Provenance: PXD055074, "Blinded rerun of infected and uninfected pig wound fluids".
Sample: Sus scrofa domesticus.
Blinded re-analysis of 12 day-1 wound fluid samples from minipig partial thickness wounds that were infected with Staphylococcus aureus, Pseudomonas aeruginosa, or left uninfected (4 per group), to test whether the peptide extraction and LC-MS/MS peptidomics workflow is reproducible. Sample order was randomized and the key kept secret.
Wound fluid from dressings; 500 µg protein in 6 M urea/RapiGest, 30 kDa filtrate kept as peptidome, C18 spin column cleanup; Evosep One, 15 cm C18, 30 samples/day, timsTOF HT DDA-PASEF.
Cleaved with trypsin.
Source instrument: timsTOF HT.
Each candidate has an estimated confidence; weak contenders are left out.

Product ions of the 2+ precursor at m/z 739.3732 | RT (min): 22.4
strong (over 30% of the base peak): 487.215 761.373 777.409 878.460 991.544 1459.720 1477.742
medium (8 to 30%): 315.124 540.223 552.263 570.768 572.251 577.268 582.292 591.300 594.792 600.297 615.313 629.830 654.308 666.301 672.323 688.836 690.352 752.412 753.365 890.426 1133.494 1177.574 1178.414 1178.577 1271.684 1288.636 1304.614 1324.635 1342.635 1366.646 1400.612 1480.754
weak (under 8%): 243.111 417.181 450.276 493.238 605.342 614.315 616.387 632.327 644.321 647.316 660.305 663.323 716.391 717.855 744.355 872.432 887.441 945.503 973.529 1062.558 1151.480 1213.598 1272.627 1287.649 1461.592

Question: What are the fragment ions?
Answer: 487.215 -> b5, 582.292 -> b6-H2O, 591.300 -> y5, 600.297 -> b6, 644.321 -> y12-H2O++, 672.323 -> b13-NH3++, 688.836 -> y13++, 777.409 -> y7, 878.460 -> y8, 887.441 -> b9, 973.529 -> y9-H2O, 991.544 -> y9, 1062.558 -> y10, 1177.574 -> y11, 1178.577 -> y11 13C, 1213.598 -> b12-H2O, 1287.649 -> y12-H2O, 1288.636 -> y12-NH3, 1342.635 -> b13-H2O, 1477.742 -> precursor

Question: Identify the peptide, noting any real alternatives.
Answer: TAQDALTSVKESEV, 99%